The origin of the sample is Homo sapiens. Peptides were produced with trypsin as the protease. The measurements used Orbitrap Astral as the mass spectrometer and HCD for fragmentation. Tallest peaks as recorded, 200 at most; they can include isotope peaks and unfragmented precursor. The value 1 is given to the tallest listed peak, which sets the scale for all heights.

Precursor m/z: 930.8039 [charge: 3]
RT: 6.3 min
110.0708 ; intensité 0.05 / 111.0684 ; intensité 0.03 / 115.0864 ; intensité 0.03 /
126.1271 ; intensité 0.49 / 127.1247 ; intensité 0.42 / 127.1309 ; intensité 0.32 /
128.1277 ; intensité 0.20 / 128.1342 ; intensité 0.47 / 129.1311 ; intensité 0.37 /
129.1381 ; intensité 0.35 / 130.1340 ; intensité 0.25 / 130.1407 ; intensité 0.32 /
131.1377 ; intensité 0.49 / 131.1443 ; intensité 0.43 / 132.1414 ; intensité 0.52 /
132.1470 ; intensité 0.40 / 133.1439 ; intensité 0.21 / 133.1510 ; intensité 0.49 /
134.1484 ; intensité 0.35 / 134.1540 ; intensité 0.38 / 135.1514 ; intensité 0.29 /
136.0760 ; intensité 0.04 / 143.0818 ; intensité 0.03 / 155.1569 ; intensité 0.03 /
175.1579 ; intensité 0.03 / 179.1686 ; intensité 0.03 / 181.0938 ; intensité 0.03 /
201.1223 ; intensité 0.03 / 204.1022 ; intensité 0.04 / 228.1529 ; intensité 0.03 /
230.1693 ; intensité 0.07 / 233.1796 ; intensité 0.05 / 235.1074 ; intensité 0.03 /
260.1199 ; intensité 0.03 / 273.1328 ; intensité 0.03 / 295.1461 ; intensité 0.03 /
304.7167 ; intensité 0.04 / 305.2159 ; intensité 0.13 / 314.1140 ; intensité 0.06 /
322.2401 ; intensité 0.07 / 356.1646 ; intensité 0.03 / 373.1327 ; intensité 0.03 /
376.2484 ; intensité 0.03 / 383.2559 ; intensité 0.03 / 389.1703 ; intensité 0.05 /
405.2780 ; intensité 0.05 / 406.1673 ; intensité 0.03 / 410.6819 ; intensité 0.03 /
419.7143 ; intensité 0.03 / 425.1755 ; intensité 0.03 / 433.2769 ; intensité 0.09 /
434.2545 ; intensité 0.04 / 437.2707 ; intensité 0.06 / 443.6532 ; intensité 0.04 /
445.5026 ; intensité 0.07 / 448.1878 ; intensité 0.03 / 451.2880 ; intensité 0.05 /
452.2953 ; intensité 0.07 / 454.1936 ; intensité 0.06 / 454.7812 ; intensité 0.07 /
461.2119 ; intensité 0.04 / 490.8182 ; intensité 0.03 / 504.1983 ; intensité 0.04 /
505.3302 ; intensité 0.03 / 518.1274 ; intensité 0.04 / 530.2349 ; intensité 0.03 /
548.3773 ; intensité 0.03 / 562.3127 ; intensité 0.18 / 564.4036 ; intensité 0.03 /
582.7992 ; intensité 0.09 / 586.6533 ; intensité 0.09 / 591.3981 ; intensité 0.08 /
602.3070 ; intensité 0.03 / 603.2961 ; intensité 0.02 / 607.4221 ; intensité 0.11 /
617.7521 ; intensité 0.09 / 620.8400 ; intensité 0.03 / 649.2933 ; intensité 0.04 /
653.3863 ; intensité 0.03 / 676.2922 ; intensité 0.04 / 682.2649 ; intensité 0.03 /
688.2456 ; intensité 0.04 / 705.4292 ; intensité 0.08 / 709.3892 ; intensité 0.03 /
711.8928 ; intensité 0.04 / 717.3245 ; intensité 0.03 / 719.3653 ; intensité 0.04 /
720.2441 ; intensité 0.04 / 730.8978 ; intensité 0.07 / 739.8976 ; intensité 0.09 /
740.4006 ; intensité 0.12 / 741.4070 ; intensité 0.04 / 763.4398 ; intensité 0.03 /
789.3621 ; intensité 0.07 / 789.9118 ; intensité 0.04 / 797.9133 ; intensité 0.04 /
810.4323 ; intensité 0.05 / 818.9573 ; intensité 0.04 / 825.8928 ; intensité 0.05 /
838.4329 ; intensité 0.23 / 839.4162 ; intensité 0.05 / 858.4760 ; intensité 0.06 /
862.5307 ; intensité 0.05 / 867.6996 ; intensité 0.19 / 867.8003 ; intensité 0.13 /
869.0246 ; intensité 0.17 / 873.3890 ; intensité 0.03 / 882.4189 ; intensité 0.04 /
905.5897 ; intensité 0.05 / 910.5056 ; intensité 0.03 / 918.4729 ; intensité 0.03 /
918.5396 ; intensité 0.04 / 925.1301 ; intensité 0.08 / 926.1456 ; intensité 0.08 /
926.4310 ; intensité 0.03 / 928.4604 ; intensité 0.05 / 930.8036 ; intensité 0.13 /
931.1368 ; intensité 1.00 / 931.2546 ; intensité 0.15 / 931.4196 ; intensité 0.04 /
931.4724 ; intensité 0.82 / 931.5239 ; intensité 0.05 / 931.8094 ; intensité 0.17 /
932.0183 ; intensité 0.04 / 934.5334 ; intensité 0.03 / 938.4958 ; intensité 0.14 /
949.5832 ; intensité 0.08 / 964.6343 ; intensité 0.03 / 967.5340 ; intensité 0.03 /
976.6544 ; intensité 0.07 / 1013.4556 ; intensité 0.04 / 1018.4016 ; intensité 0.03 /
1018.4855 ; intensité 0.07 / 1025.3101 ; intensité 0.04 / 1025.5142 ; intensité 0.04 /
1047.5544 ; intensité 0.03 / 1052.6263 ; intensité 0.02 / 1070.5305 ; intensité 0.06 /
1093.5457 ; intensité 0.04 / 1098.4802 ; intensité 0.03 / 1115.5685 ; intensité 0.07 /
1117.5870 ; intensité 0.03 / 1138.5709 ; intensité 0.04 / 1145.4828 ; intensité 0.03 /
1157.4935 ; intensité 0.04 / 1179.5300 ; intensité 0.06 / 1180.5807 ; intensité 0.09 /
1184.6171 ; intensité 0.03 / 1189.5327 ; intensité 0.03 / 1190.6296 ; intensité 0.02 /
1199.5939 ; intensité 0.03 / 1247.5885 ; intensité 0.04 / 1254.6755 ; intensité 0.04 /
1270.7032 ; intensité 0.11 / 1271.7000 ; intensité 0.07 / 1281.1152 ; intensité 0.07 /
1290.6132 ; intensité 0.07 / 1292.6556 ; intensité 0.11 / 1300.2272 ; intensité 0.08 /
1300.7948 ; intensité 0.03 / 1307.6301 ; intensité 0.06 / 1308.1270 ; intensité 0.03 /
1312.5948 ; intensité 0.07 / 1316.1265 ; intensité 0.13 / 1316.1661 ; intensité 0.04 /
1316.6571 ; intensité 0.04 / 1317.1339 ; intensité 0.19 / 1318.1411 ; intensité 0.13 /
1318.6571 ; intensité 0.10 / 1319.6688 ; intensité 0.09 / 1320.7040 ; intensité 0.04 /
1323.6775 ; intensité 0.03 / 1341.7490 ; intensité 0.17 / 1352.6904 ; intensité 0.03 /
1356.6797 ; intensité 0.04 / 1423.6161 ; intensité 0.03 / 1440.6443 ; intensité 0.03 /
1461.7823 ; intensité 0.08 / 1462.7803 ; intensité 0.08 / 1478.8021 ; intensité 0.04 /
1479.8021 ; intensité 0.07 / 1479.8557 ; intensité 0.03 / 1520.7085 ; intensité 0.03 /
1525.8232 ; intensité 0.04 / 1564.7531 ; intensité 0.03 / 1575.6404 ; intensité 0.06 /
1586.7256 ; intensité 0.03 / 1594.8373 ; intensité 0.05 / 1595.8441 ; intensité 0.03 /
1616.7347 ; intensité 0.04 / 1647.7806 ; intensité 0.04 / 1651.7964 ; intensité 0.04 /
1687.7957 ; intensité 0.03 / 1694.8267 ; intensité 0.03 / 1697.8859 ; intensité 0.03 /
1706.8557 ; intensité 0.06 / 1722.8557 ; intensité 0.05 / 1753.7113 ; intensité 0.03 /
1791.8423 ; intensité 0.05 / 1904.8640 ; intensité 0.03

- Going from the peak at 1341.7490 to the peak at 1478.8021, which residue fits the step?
  It works out to 137.0531, which fits histidine (H) (residue mass 137.0589).

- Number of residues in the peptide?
  Length: 19 residues.

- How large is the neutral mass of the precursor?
  2789.390 Da, calculated as (m/z − 1.00728) × 3.

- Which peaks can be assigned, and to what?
  reporter 132.14; reporter 133.15; reporter 126.13; reporter 131.14; reporter 128.13; reporter 131.14; reporter 127.12; reporter 132.15; reporter 134.15; reporter 129.13; reporter 129.14; reporter 134.15; reporter 130.14; reporter 127.13; reporter 135.15; reporter 130.13; b4 838.43; reporter 133.14; reporter 128.13; b2 562.31; y10 1341.75; intact tag 305.22; p+++ 930.80; y11++ isotope 740.40; y2 607.42; y9 1270.70; y11++ 739.90; b1 433.28; y6 949.58; y11-NH3 isotope 1462.78; p-NH3+++ 925.13; y11-NH3 1461.78; y3-NH3 705.43; y11 isotope 1479.80; b11++ 789.36; b8 1312.59; y9 isotope 1271.70; y11-H2O++ 730.90; a4 810.43; a1 405.28; immonium H 110.07; y13 1722.86; y11 1478.80; immonium Y 136.08; b10 1520.71; b3 709.39

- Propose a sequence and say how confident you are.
  [TMTpro]-QEFEVMEDHAGTYGLGDRK[TMTpro]
Confidence: 0.99
Runners-up: n/a

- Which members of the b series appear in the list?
  b1, b2, b3, b4, b8, b10 and b11.

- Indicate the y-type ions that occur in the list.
  y2, y6, y9, y10, y11 and y13.